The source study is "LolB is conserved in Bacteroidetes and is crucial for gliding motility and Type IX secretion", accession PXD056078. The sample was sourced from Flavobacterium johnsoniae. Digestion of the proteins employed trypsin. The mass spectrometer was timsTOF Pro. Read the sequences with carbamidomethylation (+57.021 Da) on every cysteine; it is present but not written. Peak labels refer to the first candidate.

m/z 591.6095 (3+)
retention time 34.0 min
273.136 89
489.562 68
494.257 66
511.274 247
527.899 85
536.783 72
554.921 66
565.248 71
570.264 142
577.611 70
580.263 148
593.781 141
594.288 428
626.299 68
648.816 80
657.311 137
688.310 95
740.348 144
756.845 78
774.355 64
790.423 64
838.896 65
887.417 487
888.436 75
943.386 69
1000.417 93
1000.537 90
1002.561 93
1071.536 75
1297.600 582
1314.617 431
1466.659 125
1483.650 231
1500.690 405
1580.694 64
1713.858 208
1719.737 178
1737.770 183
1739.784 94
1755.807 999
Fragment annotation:
m/z 511.274: y4
m/z 626.299: y5
m/z 740.348: y6
m/z 887.417: y7
m/z 1071.536: y9
m/z 593.781: y10(2+)
m/z 1314.617: y11
m/z 1500.690: y12
m/z 1297.600: y11-NH3
m/z 648.816: y11-H2O(2+)
m/z 1483.650: y12-NH3
m/z 1580.694: b14-H2O
Sequence: GTNWQDAIFNN[Deamidated]HAQR, probability 0.95
Mods: deamidation on N11
Precursor error: +2.3 ppm
Intensity explained: 42%
Bond coverage: 8 of 14
Protein match: TonB-linked outer membrane protein, SusC/RagA family (SAMN05444388_101374, A0A1M5GE35)
Protein positions: 292-306